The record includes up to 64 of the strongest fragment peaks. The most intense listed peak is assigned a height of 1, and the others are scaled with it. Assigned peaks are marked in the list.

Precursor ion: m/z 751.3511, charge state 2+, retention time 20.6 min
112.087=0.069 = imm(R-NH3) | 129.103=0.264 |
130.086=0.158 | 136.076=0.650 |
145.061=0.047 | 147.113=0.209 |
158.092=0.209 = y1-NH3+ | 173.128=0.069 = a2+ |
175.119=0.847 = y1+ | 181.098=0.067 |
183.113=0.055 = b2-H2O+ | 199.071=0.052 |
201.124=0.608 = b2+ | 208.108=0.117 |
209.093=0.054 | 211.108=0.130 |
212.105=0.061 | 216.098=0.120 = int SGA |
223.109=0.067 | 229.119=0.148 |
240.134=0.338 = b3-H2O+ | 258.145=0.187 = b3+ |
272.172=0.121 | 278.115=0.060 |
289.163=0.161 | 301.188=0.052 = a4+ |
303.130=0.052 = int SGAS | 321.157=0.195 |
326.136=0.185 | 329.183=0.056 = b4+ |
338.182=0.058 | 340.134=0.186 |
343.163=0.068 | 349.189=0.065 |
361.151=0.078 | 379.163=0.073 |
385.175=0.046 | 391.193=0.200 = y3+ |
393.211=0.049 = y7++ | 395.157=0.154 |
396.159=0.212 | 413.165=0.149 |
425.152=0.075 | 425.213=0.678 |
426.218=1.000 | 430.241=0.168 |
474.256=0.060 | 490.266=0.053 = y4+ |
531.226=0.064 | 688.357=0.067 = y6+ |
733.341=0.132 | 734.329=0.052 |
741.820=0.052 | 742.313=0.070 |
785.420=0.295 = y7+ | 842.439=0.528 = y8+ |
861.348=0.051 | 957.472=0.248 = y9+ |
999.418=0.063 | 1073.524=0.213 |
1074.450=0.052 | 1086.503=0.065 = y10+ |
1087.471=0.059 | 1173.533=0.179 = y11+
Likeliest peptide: LSGASEDGPPTVSER
ID confidence: high
Molecular formula: C61H100N18O26
Calculated mass: 1500.7056 Da
Explained intensity: 40%
Bonds covered: 11 of 14
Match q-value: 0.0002
Species: Felis catus
Observed mass: 1500.688 Da
Residues the ladder does not order: L1-S2, P10-T11, S13-E14

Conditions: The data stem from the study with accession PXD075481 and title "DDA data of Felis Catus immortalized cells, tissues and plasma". The sample is from Felis catus. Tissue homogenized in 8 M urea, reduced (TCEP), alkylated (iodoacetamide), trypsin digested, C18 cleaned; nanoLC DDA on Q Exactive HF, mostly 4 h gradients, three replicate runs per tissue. The enzyme used for digestion was trypsin. MS/MS on Q Exactive HF, fragmentation by HCD.